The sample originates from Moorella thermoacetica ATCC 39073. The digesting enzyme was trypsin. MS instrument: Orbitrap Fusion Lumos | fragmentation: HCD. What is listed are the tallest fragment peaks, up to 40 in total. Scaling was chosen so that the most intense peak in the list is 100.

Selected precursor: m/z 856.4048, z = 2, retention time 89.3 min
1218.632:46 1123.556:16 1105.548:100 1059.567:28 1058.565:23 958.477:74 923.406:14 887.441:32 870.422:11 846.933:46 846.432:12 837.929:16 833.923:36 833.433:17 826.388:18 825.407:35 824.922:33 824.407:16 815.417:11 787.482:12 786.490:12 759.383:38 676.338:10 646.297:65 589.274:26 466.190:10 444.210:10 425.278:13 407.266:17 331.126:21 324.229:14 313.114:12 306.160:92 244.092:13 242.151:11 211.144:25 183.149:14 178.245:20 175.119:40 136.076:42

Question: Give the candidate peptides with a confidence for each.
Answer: YSDGALFAQLGPADMR, very likely, 90%

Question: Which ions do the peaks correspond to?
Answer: 136.076 is immonium Y, 175.119 is y1+, 242.151 is int(QL), 244.092 is int(DGA), 306.160 is y2+, 331.126 is int(SDGA), 589.274 is y5+, 646.297 is y6+, 759.383 is y7+, 870.422 is y8-NH3+, 887.441 is y8+, 958.477 is y9+, 1105.548 is y10+, 1218.632 is y11+

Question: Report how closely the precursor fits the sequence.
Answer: Computed m/z 856.4091, giving -5.0 ppm error.

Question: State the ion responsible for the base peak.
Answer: m/z 1105.548 is y10+: the last 10 residues (FAQLGPADMR), charge 1+.